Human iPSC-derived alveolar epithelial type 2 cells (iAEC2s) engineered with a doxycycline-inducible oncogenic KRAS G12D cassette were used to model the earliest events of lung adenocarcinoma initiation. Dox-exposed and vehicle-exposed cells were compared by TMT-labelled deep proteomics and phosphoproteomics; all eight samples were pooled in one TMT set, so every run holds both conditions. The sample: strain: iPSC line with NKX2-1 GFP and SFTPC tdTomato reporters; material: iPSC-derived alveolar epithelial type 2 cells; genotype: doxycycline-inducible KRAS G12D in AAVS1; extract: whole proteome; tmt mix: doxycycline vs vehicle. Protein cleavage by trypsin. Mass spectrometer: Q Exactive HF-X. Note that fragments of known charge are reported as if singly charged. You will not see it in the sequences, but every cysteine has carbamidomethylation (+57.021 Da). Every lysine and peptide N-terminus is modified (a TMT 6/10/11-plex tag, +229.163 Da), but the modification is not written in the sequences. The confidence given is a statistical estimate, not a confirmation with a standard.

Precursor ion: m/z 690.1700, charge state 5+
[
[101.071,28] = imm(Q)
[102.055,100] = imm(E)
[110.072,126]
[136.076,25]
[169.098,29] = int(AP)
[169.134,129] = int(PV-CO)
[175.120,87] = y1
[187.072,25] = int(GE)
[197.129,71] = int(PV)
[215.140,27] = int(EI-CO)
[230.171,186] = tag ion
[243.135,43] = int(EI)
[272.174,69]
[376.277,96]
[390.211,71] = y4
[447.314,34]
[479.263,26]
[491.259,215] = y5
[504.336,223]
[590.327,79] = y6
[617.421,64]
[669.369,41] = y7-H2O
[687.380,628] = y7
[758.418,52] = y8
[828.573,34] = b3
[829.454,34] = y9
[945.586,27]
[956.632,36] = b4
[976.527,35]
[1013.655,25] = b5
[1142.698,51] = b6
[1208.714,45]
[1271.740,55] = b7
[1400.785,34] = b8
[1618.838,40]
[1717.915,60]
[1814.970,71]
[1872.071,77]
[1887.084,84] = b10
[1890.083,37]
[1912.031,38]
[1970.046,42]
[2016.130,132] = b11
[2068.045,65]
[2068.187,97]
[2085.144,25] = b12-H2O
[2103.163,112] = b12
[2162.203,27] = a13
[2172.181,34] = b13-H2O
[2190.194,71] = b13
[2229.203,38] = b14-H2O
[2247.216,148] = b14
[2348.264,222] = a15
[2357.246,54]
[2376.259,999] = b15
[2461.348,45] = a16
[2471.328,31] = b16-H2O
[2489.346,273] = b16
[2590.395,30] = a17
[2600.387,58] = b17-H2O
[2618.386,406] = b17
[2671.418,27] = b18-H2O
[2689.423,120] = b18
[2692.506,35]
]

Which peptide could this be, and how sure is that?
KIQQGEEEEKESSGEIEAAPVTGTGR 99%

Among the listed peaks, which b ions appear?
b3, b4, b5, b6, b7, b8, b10, b11, b12, b13, b14, b15, b16, b17 and b18.

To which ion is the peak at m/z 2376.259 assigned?
m/z 2376.259 is b15: the first 15 residues (KIQQGEEEEKESSGE), charge 1+.

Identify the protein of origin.
HEAT repeat-containing protein 6 (HEATR6, Q6AI08), residues 325 to 350.